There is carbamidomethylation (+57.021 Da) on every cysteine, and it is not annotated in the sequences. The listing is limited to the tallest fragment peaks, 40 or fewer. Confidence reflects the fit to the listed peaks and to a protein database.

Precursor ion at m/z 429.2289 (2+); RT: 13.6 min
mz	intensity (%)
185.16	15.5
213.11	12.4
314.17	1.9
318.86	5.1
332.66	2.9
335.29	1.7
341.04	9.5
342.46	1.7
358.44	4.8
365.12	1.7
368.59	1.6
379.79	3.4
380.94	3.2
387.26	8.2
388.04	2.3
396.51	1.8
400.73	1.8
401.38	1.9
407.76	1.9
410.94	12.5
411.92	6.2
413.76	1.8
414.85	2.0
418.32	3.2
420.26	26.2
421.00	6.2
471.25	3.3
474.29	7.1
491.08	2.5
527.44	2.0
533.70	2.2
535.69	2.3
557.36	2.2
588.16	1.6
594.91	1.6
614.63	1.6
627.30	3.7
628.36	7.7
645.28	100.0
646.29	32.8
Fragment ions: 387.26 y3; 474.29 y4; 645.28 y6; 379.79 y7^2+; 213.11 b2; 471.25 b5; 627.30 y6-H2O; 628.36 y6-NH3; 185.16 a2; 420.26 prec-H2O^2+; 646.29 y6 13C
Peptide call: VIGNSPDR (prob. 0.80); else VLGNSPDR (prob. 0.20)
The I/L forms fit the peaks equally well.
Precursor neutral mass: 856.443 Da

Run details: Derived from Trypanosoma brucei. Experimental condition: material: cell lysate; treatment: affinity pull-down with TbUMSBP2 bait; extract: high-salt eluate, SDS-PAGE gel band, tryptic digest. The digestion used trypsin. Measured on LTQ Orbitrap (CID). Fragments were measured at unit resolution, so match them within 0.5 m/z.